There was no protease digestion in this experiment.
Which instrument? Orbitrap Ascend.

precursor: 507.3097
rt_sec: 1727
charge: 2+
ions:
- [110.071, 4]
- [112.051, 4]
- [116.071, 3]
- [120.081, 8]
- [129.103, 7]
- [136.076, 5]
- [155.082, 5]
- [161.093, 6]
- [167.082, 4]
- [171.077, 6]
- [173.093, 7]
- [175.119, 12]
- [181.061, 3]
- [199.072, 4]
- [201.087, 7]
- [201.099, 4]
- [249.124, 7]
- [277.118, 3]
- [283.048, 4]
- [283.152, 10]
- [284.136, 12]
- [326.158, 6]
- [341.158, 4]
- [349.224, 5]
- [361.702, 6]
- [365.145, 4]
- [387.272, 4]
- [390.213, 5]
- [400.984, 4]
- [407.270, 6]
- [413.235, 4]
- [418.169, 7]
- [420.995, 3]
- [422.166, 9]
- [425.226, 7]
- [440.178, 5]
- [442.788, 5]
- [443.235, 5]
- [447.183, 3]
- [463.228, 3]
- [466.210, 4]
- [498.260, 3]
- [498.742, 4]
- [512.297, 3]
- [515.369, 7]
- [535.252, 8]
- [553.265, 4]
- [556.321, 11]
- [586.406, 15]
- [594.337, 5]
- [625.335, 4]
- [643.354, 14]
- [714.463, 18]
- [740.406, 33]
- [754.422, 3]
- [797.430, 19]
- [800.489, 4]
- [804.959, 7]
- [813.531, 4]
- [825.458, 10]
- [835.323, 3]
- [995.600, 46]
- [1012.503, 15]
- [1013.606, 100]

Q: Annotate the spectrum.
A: y1 (175.119); y3 (387.272); y4 (515.369); y5 (586.406); y6 (714.463); y7 (813.531); y7²⁺ (407.270); y8²⁺ (442.788); b2 (201.087); y6-NH3²⁺ (349.224); a2 (173.093); parent (1013.606)

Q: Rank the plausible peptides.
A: EAVQAKVLR, almost certain

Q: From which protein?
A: Lysine-specific demethylase 2A (KDM2A, Q9Y2K7), residues 695 to 703.

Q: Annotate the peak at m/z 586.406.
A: The peak at m/z 586.406 belongs to y5, i.e. the last 5 residues (AKVLR), charge 1+.